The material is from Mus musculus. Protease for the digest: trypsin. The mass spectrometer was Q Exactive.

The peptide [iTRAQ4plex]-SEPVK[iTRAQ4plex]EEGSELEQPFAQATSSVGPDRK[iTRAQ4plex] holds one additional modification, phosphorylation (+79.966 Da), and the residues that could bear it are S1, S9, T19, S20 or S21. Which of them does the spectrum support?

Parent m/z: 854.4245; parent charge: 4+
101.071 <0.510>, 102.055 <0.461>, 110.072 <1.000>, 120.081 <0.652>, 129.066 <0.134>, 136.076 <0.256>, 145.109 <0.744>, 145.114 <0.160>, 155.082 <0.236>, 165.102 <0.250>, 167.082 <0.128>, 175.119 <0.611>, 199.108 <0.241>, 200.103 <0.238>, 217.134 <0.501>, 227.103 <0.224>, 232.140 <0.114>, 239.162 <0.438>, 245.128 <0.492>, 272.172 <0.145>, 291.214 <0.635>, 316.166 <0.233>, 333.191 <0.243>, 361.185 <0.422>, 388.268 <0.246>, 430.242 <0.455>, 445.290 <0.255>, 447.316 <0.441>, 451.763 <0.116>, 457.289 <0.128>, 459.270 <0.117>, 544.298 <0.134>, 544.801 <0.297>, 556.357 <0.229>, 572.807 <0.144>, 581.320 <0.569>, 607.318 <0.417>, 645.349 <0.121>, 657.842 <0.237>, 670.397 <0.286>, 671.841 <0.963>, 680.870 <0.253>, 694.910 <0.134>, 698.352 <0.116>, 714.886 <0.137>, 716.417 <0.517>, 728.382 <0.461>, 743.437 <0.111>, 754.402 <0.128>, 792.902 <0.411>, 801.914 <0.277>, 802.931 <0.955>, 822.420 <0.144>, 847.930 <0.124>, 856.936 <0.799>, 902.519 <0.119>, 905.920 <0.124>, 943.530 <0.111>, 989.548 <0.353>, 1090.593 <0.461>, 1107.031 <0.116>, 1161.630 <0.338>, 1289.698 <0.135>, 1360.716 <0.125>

The evidence from b(1) at 232.140, b(2) at 361.185 and b(7)^2+ at 544.298 fits S9 and not S1. The assignment to S9 agrees with y(10)^2+ at 581.320, y(14)^2+ at 802.931 and y(9) at 1090.593, while the assignment to T19 does not. Take y(10)^2+ at 581.320, y(14)^2+ at 802.931 and y(9) at 1090.593: this evidence fits S9 and not S20. [iTRAQ4plex]-SEPVK[iTRAQ4plex]EEGS[Phospho]ELEQPFAQATSSVGPDRK[iTRAQ4plex], modified at S9.

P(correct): 0.99
Fragment matches: b(10)-H3PO4^2+ (671.841), y(14)^2+ (802.931), b(13)-H3PO4^2+ (856.936), whole tag (145.109), immonium F (120.081), y(1) (291.214), y(10)^2+ (581.320), y(5) (716.417), immonium Q (101.071), internal-PF-CO (217.134), internal-PF (245.128), y(9) (1090.593), b(11)-H3PO4^2+ (728.382), immonium E (102.055), a(3) (430.242), y(2) (447.316), b(2) (361.185), b(9)-H3PO4^2+ (607.318), b(12)-H3PO4^2+ (792.902), y(8) (989.548), y(10) (1161.630), y(12)^2+ (680.870), a(2) (333.191), internal-EP-CO (199.108), internal-AQ (200.103), internal-GP (155.082), internal-PFA (316.166), internal-EP (227.103), b(8)^2+ (572.807), y(11) (1289.698), b(7)^2+ (544.298), y(13)^2+ (754.402), y(12) (1360.716), b(13)^2+ (905.920), y(11)^2+ (645.349), y(7) (902.519), y(7)^2+ (451.763), b(1) (232.140)